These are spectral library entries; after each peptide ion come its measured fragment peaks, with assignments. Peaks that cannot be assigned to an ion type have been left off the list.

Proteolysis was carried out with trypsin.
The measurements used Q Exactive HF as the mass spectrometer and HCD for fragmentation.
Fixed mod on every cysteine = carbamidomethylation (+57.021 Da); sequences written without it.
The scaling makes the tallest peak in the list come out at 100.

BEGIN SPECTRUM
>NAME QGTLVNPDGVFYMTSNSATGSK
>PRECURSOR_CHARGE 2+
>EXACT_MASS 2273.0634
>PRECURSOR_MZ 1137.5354
'129.102','10' y1-H2O
'147.113','9' y1
'186.088','23' b2
'187.144','8' internal TL-CO
'215.139','9' internal TL
'254.150','19' internal GTL-H2O
'269.125','32' b3-H2O
'270.108','16' b3-NH3
'272.160','9' internal GTL
'287.135','51' b3
'291.166','15' y3
'369.178','11' internal PDGV
'371.230','11' internal GTLV
'372.227','12' a4
'382.209','28' b4-H2O
'383.194','43' b4-NH3
'392.216','20' y4
'400.220','30' b4
'463.255','11' y5
'471.294','15' a5
'481.279','17' b5-H2O
'482.263','22' b5-NH3
'499.290','17' b5
'516.244','8' internal PDGVF
'550.287','20' y6
'595.322','20' b6-H2O
'596.308','19' b6-NH3
'664.326','14' y7
'679.306','7' internal PDGVFY
'751.358','28' y8
'852.407','39' y9
'983.446','35' y10
'1128.538','6' p-H2O^2+
'1146.507','38' y11
'1293.577','57' y12
'1392.642','7' y13
'1449.672','35' y14
'1564.696','11' y15
'1643.746','11' y16-H2O
'1644.731','13' y16-NH3
'1661.756','100' y16
'1758.768','10' y17-NH3
'1775.800','41' y17
'1874.867','9' y18
END SPECTRUM
Match confidence: 0.99

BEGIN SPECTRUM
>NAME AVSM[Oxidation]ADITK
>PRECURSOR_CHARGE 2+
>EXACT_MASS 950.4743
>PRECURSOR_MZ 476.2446
'129.102','58' y1-H2O
'130.086','18' y1-NH3
'143.118','100' a2
'147.112','23' y1
'171.113','24' b2
'240.135','4' b3-H2O
'248.160','14' y2
'361.245','6' y3
'421.136','9' internal SM[Oxidation]AD
'547.308','13' y5
'694.345','4' y6
'717.375','26' y7-CH4SO
'781.377','24' y7
END SPECTRUM
Match confidence: 0.99

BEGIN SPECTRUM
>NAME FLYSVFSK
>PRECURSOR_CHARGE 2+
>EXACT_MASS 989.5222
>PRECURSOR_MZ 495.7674
'120.081','100' immonium F
'129.102','15' y1-H2O
'130.086','5' y1-NH3
'136.076','14' immonium Y
'147.113','9' y1
'187.108','2' internal SV
'216.135','2' y2-H2O
'233.165','27' a2
'234.145','7' y2
'235.108','2' internal FS
'251.104','3' internal YS
'261.160','4' b2
'381.213','7' y3
'480.279','3' y4
'567.313','5' y5
'730.375','9' y6
'843.454','2' y7
END SPECTRUM
Match confidence: 0.99

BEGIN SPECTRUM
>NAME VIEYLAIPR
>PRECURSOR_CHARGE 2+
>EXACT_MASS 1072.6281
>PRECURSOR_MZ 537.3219
'136.076','61' immonium Y
'157.134','7' internal LA-CO
'158.092','5' y1-NH3
'175.119','27' y1
'183.149','10' internal IP-CO
'185.129','6' internal LA
'185.165','100' a2
'211.144','5' internal IP
'213.160','38' b2
'215.139','16' internal IE-CO
'243.134','12' internal IE
'249.161','8' internal YL-CO
'255.145','19' y2-NH3
'265.119','7' internal EY-CO
'272.172','25' y2
'277.155','5' internal YL
'293.113','6' internal EY
'342.204','12' b3
'385.257','10' y3
'388.188','5' internal IEY-H2O
'406.199','9' internal IEY
'456.294','34' y4
'477.233','6' internal EYLA
'569.378','26' y5
'732.442','39' y6
'843.472','6' y7-H2O
'861.484','78' y7
'974.565','7' y8
END SPECTRUM
Match confidence: 0.99

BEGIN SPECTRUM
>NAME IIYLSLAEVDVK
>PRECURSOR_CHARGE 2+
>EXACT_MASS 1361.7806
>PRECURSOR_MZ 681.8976
'129.102','31' y1-H2O
'130.086','9' y1-NH3
'136.076','86' immonium Y
'147.113','22' y1
'157.133','15' internal LA-CO
'173.128','10' internal LS-CO
'183.113','4' internal LS-H2O
'185.129','12' internal LA
'199.181','100' a2
'201.088','7' internal AE
'201.124','17' internal LS
'227.176','61' b2
'246.181','15' y2
'249.160','29' internal IY-CO
'254.151','4' internal SLA-H2O
'272.158','6' internal SLA
'277.154','13' internal IY
'300.156','5' internal AEV
'346.177','6' internal YLS-H2O
'361.210','12' y3
'364.189','5' internal YLS
'390.239','17' b3
'401.204','7' internal SLAE
'460.278','10' y4
'589.318','7' y5
'660.355','14' y6
'773.444','8' y7
'860.474','30' y8
'973.560','12' y9
'1136.623','21' y10
END SPECTRUM
Match confidence: 0.99

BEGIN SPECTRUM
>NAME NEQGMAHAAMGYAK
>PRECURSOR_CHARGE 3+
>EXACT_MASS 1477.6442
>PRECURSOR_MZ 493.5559
'129.102','100' y1-H2O
'130.086','51' y1-NH3
'136.076','74' immonium Y
'143.082','17' internal AA
'147.113','69' y1
'181.109','7' internal AH-CO
'186.089','6' internal QG
'189.069','6' internal GM
'200.140','15' y2-H2O
'201.124','7' y2-NH3
'209.103','15' internal AH
'216.098','36' a2
'218.150','41' y2
'226.083','16' b2-H2O
'227.066','6' b2-NH3
'244.093','18' b2
'381.213','6' y3
'438.236','12' y4
'569.274','10' y5
'640.311','17' y6
'711.346','22' y7
'848.413','8' y8
END SPECTRUM
Match confidence: 0.99